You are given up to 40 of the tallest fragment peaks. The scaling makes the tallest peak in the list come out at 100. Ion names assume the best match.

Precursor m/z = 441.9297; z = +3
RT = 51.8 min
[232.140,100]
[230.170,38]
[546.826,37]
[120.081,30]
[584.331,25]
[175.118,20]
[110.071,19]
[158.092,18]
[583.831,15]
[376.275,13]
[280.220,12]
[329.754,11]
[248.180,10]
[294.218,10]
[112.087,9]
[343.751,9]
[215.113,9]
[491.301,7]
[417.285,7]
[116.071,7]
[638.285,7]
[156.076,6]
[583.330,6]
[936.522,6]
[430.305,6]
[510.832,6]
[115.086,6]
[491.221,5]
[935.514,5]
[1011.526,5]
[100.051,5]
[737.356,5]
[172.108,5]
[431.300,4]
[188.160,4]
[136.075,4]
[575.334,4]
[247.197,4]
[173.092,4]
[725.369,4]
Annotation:
112.087,immonium R-NH3
120.081,immonium F
158.092,y1-NH3
175.118,y1
215.113,y2-NH3
230.170,tag ion
232.140,y2
294.218,b1++
343.751,b2++
417.285,b3++
491.221,y5
546.826,b6++
575.334,b7++
638.285,y6
737.356,y7
Best match: (tmt)-K(tmt)VFSGDGR - almost certain
PTMs: a TMT 6/10/11-plex tag on the N-terminus and a TMT 6/10/11-plex tag on K1; Formula: C53[13C]8H100N14[15N]2O16; Share of listed intensity explained: 61%; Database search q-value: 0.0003; Source protein: Complement component C7 (C7, A0ABI7YWA4); Location: 188-195; Taxon: Felis catus; Observed mass: 1322.767 Da; Order taken from the database: S4-D6

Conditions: Sample source (organism): Felis catus. Sample conditions: material: serum. enzyme=trypsin. Instrument used: Q Exactive.